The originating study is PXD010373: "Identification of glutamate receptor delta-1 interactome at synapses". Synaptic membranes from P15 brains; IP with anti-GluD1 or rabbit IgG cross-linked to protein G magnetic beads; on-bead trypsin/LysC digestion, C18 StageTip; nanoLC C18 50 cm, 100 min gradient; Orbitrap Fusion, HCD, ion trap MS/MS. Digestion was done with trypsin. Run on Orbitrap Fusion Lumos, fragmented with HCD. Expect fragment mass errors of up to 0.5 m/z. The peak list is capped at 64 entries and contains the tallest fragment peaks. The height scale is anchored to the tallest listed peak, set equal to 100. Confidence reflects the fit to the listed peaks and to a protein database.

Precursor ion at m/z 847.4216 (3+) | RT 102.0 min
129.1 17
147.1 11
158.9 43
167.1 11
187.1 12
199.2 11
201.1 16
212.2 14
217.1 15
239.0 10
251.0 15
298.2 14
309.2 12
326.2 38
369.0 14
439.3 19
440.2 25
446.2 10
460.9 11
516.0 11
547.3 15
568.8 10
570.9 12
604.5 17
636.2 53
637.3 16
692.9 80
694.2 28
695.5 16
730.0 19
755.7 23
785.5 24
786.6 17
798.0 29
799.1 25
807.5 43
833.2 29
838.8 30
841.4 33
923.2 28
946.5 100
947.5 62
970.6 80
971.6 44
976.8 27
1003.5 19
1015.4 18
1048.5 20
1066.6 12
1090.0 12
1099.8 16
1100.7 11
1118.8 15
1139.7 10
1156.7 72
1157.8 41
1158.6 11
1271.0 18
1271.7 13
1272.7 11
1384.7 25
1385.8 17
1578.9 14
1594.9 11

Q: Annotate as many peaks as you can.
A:
- y1, 147.1
- y5, 547.3
- y7, 807.5
- y8, 970.6
- y9, 1156.7
- y13, 1594.9
- y13++, 798.0
- y18++, 1099.8
- b8, 946.5
- b11, 1271.7
- b11++, 636.2
- b12, 1384.7
- b3-NH3, 326.2
- a1 or y1-H2O, 129.1
- y4 or a4, 446.2
- prec-H2O+++, 841.4
- immonium W, 158.9
- b8 isotope, 947.5
- y8 isotope, 971.6
- y9 isotope, 1157.8
- b11 isotope, 1272.7
- b12 isotope, 1385.8

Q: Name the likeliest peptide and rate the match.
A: RGEMETLEPNNLWYLFTGLEK
Conf.: 0.99

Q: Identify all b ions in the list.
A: b8, b11 and b12.